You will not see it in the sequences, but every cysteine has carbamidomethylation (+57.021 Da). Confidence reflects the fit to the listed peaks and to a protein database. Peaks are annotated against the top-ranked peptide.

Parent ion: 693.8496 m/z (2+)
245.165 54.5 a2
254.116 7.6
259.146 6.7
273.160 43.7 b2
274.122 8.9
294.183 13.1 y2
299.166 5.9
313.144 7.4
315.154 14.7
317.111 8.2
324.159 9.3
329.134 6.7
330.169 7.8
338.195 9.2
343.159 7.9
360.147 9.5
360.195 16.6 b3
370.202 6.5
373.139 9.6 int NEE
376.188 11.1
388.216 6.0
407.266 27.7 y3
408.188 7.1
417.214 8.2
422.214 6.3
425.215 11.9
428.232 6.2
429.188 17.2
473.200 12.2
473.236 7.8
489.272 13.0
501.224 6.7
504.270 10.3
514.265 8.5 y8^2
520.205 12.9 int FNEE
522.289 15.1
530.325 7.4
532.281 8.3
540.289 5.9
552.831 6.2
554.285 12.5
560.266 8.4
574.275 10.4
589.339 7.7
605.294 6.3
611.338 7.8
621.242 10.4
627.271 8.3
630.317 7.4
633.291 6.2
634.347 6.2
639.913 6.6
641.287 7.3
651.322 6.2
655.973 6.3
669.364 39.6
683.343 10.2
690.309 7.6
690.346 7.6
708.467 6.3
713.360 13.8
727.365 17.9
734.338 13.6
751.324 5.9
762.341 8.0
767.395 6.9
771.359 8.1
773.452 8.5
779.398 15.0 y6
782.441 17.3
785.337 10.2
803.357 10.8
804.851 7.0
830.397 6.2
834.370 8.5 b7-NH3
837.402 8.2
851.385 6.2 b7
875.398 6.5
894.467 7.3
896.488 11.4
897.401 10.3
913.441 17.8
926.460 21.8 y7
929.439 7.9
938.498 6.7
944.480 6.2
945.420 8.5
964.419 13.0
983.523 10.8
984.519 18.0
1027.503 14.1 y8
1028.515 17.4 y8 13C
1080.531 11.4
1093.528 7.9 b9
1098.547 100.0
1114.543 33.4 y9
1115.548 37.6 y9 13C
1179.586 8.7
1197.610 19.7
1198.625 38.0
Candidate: (+26)-VFSTFNEELFK
Match probability: 0.75

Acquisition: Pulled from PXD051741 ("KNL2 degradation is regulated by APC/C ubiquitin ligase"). Taxonomy: Arabidopsis thaliana. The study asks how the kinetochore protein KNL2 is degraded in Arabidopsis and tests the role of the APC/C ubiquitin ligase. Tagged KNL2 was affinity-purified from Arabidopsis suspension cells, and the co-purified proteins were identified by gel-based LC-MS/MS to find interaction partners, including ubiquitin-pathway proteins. Recorded for this sample: extract: IgG bead affinity purification, in-gel tryptic digest. Proteins were cut into peptides with trypsin. Source instrument: maXis.